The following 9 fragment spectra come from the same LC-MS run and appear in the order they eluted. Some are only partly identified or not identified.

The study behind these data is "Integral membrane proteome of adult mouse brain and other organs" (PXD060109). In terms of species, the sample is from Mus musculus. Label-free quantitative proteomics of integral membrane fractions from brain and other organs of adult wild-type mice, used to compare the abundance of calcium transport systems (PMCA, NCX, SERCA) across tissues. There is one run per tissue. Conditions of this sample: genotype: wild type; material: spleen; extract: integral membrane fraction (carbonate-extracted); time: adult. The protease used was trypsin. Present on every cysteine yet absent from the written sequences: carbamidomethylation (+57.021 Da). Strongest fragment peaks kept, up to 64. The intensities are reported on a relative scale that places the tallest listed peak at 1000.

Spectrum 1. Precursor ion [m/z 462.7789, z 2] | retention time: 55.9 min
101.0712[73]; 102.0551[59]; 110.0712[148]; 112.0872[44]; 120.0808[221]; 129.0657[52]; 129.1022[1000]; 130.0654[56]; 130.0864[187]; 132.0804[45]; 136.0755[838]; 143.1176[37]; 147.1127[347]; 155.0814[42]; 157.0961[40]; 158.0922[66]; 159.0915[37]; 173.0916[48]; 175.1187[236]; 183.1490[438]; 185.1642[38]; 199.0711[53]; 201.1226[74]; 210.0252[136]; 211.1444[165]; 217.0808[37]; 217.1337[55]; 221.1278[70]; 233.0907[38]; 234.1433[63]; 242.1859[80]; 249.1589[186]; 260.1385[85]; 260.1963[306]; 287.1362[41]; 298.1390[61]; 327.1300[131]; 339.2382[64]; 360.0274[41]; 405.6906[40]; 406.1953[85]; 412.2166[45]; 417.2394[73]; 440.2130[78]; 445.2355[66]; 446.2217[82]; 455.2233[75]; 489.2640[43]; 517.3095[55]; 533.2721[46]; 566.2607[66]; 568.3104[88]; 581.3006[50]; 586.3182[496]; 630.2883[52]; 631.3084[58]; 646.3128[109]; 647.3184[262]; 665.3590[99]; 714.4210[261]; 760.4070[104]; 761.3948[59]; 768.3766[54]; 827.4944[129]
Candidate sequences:
1) PLKPNDLK (99%)
Calculated mass: 923.5440 Da
Matched intensity: 48%
Measured neutral mass: 923.543 Da
Matched peaks: {"y1-18": 129.1022, "y5": 586.3182, "a2": 183.1490, "y1": 147.1127, "y2": 260.1963, "y6": 714.4210, "y1-17": 130.0864, "b2": 211.1444, "internal PND": 327.1300, "y7": 827.4944, "b6": 665.3590, "y5-18": 568.3104, "y2-18": 242.1859, "internal PNDL": 440.2130, "internal KPND": 455.2233, "b3": 339.2382, "y4": 489.2640}

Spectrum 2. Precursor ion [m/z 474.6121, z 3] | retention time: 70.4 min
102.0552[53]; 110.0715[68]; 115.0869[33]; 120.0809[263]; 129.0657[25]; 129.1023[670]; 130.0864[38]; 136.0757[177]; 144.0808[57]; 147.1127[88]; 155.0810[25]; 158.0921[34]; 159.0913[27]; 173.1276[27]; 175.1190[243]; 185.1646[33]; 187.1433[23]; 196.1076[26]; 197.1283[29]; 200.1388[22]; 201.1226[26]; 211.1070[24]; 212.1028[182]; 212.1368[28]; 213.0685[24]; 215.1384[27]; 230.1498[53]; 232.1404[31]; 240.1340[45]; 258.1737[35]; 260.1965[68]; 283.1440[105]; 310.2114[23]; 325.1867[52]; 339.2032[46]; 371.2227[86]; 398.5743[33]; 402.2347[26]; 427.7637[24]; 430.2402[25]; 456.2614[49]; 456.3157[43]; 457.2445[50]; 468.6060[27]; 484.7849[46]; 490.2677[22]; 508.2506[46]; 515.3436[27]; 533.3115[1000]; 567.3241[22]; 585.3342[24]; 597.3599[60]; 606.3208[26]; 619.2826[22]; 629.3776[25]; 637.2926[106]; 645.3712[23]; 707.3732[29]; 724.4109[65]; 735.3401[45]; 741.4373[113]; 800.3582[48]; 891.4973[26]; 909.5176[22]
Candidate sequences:
1) (+27.99)-VTKPNIPEAIRR (75%)
2) VT(+27.99)KPNIPEAIRR (10%)
Too few site-determining ions to place the modification firmly.
Measured neutral mass: 1420.814 Da
Matched peaks, taking the likeliest candidate: {"y9(2+)": 533.3115, "y1": 175.1190, "y6": 741.4373, "y6(2+)": 371.2227, "y6-17": 724.4109, "y10(2+)": 597.3599, "Imm-E": 102.0552, "internal PNI": 325.1867, "y8(2+)": 484.7849, "b3-18": 339.2032, "y4(2+)": 258.1737, "y1-17": 158.0921, "y10(3+)": 398.5743, "prec-18(3+)": 468.6060, "y4": 515.3436, "a2": 201.1226, "y7(2+)": 427.7637, "b2-18": 211.1070, "internal PEAIR": 567.3241}

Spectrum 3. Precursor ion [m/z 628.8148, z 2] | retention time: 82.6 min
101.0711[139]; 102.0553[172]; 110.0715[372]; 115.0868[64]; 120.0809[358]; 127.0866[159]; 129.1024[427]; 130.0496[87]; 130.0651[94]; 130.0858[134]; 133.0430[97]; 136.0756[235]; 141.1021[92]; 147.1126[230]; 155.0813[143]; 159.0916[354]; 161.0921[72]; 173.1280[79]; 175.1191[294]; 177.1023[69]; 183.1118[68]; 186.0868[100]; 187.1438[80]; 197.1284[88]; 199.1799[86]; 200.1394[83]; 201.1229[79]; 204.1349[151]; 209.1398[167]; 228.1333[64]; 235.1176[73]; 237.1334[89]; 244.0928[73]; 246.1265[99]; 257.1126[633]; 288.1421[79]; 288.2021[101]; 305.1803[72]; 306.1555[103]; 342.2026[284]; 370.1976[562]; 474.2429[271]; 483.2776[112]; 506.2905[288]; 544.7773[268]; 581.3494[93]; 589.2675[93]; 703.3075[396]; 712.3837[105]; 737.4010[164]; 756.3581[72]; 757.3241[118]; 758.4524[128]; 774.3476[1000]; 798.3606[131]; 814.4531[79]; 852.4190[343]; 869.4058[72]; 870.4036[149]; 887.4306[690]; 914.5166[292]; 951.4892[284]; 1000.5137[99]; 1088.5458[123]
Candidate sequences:
1) (+27.99)-VEIIANDQGNR (85%)
Calculated mass: 1255.6157 Da
Matched intensity: 41%
Measured neutral mass: 1255.615 Da
Matched peaks: {"y7": 774.3476, "y8": 887.4306, "b2": 257.1126, "b3": 370.1976, "y6": 703.3075, "y1": 175.1191, "a3": 342.2026, "y4": 474.2429, "Imm-E": 102.0553, "y8-17": 870.4036, "Imm-Q": 101.0711, "y7-17": 757.3241, "b4": 483.2776, "y9": 1000.5137, "y5": 589.2675}

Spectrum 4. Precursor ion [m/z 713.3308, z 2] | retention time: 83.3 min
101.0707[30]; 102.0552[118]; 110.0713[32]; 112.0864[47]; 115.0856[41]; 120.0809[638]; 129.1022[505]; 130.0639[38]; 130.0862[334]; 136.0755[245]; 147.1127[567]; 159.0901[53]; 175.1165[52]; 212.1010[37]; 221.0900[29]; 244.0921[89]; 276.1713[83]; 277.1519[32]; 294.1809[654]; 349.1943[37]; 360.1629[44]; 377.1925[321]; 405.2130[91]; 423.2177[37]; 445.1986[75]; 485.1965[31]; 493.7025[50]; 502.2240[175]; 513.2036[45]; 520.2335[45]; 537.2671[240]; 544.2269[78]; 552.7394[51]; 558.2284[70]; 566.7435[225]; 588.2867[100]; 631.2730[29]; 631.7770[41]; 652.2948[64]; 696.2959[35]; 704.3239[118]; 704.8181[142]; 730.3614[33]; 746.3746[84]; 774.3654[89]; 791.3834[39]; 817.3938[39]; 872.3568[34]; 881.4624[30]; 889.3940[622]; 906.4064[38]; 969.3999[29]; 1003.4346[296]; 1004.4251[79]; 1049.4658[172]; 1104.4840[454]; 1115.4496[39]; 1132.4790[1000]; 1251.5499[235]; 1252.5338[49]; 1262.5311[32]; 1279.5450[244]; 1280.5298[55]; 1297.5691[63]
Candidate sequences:
1) YGRPNWDNEFK (99%)
Calculated mass: 1424.6473 Da
Matched intensity: 91%
Measured neutral mass: 1424.647 Da
Matched peaks: {"b9": 1132.4790, "y2": 294.1809, "Imm-F": 120.0809, "b7": 889.3940, "y1": 147.1127, "y1-18": 129.1022, "a9": 1104.4840, "y1-17": 130.0862, "b3": 377.1925, "b8": 1003.4346, "Imm-Y": 136.0755, "b10": 1279.5450, "y4": 537.2671, "a10": 1251.5499, "b9(2+)": 566.7435, "b8(2+)": 502.2240, "y8": 1049.4658, "prec-17(2+)": 704.8181, "prec-18(2+)": 704.3239, "Imm-E": 102.0552, "b5": 588.2867, "y3-18": 405.2130, "internal NE": 244.0921, "b6": 774.3654, "a6": 746.3746, "y2-18": 276.1713, "b7(2+)": 445.1986, "b9-17(2+)": 558.2284, "y5": 652.2948, "Imm-W": 159.0901, "b8-17(2+)": 493.7025, "Imm-R-17": 112.0864, "y4-17": 520.2335, "b3-17": 360.1629, "b10-18(2+) M+1": 631.7770, "b9-17": 1115.4496, "y3": 423.2177, "internal PN": 212.1010, "a3": 349.1943, "b7-17": 872.3568, "y2-17": 277.1519, "b10-17": 1262.5311, "b10-18(2+)": 631.2730, "b2": 221.0900}

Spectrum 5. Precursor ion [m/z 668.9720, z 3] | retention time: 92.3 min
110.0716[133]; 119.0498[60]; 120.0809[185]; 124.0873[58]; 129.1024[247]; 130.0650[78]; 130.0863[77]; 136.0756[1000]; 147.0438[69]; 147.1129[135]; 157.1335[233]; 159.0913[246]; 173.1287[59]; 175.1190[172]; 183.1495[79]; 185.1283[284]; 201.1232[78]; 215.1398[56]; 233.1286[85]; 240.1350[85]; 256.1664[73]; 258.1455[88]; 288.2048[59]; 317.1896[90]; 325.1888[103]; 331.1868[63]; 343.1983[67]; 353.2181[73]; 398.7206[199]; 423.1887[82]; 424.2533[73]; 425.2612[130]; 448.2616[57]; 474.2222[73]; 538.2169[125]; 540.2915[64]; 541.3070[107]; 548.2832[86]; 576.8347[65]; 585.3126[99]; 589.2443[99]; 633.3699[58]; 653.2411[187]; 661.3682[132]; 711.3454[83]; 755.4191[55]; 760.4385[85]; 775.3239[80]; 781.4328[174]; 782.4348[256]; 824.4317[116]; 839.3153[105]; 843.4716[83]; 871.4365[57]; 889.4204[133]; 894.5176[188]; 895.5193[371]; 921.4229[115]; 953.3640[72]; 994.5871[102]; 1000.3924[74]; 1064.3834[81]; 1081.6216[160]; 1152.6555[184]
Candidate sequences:
1) (+27.99)-YPIEHGIITNWDDM(+15.99)EK (35%)
2) YPIEHGIIT(+27.99)NWDDM(+15.99)EK (5%)
Too few site-determining ions to place the modification firmly.
Measured neutral mass: 2003.894 Da
Matched peaks, taking the likeliest candidate: {"Imm-Y": 136.0756, "y1-18": 129.1024, "Imm-W": 159.0913, "y5": 653.2411, "y1": 147.1129, "Imm-H": 110.0716, "y4": 538.2169, "y6": 839.3153, "y5-64": 589.2443, "y2-18": 258.1455, "y3": 423.1887, "y6-64": 775.3239, "y1-17": 130.0863, "y7": 953.3640}

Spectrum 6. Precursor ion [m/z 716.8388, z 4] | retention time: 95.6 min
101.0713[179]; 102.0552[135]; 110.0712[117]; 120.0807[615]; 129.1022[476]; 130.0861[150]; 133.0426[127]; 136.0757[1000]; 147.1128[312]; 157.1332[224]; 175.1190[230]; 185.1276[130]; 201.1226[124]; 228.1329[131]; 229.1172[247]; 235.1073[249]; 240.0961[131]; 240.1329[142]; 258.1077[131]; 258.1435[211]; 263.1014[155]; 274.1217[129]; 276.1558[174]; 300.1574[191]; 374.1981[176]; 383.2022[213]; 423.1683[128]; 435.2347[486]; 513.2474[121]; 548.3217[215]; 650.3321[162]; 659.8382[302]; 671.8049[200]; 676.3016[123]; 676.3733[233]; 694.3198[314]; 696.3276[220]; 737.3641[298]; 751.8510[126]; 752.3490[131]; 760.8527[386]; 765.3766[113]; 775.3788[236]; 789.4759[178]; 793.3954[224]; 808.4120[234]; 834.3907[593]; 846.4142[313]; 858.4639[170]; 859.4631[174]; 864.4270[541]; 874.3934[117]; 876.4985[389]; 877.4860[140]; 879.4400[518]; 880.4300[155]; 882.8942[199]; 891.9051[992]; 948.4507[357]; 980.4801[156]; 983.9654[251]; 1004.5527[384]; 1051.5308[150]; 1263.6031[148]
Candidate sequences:
1) EKLCYVALDFEQ(+0.98)EM(+15.99)VTAAASSSLER (55%)
Measured neutral mass: 2863.326 Da
Matched peaks: {"Imm-Y": 136.0757, "Imm-F": 120.0807, "b7": 864.4270, "b5": 694.3198, "b7-18": 846.4142, "b6-18": 775.3788, "y1": 175.1190, "b6": 793.3954, "b2": 258.1435, "internal ALD": 300.1574, "b2-18": 240.1329, "a1": 102.0552, "internal CYV": 423.1683, "Imm-C(cam)": 133.0426, "b5-18": 676.3016, "b4-18": 513.2474}

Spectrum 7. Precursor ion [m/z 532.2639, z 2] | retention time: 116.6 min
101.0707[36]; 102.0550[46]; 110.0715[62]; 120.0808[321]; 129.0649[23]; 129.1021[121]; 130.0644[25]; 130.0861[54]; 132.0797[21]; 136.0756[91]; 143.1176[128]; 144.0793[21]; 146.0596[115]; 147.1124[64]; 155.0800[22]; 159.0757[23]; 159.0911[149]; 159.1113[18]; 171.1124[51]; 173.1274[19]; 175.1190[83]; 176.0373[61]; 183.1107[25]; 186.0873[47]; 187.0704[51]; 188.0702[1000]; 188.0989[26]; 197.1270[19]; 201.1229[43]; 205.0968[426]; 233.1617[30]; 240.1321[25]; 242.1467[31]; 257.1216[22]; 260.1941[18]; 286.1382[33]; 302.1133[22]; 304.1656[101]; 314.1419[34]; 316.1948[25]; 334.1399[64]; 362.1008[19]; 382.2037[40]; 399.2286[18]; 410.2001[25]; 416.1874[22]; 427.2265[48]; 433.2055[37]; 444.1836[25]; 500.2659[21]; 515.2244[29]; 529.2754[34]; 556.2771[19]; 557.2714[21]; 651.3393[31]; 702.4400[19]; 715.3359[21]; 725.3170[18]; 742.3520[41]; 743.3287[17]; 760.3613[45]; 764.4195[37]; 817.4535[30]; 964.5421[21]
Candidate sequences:
1) LGAGQFGEVW (99%)
Calculated mass: 1062.5134 Da
Matched intensity: 40%
Measured neutral mass: 1062.513 Da
Matched peaks: {"y1": 205.0968, "Imm-F": 120.0808, "Imm-W": 159.0911, "a2": 143.1176, "y2": 304.1656, "internal FGE": 334.1399, "b2": 171.1124, "b5": 427.2265, "internal GAG": 186.0873, "Imm-E": 102.0550, "b8": 760.3613, "b8-18": 742.3520, "y3": 433.2055, "Imm-Q": 101.0707, "internal GEV": 286.1382, "b3": 242.1467, "b5-17": 410.2001, "internal AGQ": 257.1216, "b6-17": 557.2714, "b6-18": 556.2771, "b8-17": 743.3287}

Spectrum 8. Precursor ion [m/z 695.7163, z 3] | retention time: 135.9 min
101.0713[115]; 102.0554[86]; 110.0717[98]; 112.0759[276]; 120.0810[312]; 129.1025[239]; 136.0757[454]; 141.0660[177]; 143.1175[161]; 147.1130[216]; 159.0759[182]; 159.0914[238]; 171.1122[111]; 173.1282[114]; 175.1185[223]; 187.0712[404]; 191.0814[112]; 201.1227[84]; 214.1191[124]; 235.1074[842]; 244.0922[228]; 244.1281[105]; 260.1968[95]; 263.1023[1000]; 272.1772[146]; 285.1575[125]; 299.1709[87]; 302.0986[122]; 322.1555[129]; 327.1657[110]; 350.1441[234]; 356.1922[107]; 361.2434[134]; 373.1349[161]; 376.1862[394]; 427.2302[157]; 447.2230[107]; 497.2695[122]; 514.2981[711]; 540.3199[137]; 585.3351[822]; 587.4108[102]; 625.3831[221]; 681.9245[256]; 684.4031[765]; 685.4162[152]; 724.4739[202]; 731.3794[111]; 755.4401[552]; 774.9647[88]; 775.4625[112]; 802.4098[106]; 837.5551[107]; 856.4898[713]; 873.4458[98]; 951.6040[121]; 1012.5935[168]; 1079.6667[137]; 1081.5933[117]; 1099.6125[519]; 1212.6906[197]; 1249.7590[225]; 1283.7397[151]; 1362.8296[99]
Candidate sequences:
1) DFLAGGVAAAISK(+27.99)TAVAPIER (90%)
Calculated mass: 2084.1266 Da
Matched intensity: 58%
Measured neutral mass: 2084.127 Da
Matched peaks: {"b2": 263.1023, "a2": 235.1074, "y5": 585.3351, "y6": 684.4031, "y8": 856.4898, "y4": 514.2981, "y7": 755.4401, "y10": 1099.6125, "b3": 376.1862, "Imm-F": 120.0810, "y1": 175.1185, "y11": 1212.6906, "internal VA-28": 143.1175, "y12": 1283.7397, "internal AGGV": 285.1575, "internal GGV": 214.1191, "y4-17": 497.2695, "y10-18": 1081.5933, "internal IS-28": 173.1282, "internal VA": 171.1122, "b4": 447.2230, "b9": 802.4098, "internal SK(+27.99)": 244.1281, "b10": 873.4458, "internal LAGG": 299.1709, "Imm-E": 102.0554, "internal IS": 201.1227}

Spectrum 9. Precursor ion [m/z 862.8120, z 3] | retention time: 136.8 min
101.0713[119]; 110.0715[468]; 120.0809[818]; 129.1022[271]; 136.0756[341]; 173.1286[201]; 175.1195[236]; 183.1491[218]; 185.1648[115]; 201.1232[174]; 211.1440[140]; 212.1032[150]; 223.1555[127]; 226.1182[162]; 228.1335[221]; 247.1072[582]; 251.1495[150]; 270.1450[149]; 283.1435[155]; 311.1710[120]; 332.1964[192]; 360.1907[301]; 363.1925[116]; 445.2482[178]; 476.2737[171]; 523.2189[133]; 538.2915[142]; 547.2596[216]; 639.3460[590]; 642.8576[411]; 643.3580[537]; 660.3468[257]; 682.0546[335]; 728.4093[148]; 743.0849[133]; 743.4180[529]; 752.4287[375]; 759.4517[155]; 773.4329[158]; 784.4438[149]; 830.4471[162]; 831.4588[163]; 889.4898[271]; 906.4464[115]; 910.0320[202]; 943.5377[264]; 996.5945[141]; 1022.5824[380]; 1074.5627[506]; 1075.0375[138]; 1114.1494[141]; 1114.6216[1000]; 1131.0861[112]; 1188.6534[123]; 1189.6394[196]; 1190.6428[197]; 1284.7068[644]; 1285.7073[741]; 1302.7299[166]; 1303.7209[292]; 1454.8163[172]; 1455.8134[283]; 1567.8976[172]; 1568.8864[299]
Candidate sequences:
1) (+27.99)-FALPSPQHILGLPIGQHIYLSTR (80%)
Measured neutral mass: 2585.414 Da
Matched peaks: {"Imm-F": 120.0809, "b12-17": 1285.7073, "y11": 1284.7068, "y5": 639.3460, "b2": 247.1072, "b12-17(2+)": 643.3580, "y9": 1074.5627, "Imm-H": 110.0715, "y11(2+)": 642.8576, "y6": 752.4287, "Imm-Y": 136.0756, "b3": 360.1907, "y13 M+1": 1455.8134, "y7": 889.4898, "internal PSPQHI": 660.3468, "y1": 175.1195, "internal LP-28": 183.1491, "internal PSPQH": 547.2596, "internal LS-28": 173.1286, "b11 M+1": 1190.6428, "b11": 1189.6394, "a3": 332.1964, "y7(2+)": 445.2482, "internal LS": 201.1232, "y13": 1454.8163, "y14": 1567.8976, "b12": 1302.7299, "internal PQ": 226.1182, "internal HI": 251.1495, "y14(2+)": 784.4438, "internal LP": 211.1440, "y20(3+)": 743.0849, "internal HI-28": 223.1555, "y5-18(2+)": 311.1710, "Imm-Q": 101.0713, "y3": 363.1925, "b8": 906.4464}